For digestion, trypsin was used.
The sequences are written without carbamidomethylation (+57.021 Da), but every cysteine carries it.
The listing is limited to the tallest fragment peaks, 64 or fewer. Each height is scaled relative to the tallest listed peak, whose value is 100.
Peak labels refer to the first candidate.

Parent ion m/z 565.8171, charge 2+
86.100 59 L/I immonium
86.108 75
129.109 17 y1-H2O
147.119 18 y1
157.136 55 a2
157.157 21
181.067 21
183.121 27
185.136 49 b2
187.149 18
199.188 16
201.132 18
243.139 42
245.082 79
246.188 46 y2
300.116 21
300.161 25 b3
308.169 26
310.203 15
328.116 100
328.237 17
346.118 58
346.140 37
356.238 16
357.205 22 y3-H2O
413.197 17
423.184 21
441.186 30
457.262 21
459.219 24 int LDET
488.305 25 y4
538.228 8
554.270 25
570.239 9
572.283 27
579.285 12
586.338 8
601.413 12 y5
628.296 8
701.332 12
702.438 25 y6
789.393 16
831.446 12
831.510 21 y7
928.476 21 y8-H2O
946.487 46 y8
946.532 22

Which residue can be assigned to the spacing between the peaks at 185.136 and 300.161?
A residue mass of 115.027, that of aspartate (D), matches the observed gap of 115.025.

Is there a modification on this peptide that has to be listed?
None to report.

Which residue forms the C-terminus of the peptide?
Lysine, written K.

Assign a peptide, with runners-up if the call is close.
ALDETLLEVK [very strong, 99%]

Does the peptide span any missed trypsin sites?
Zero.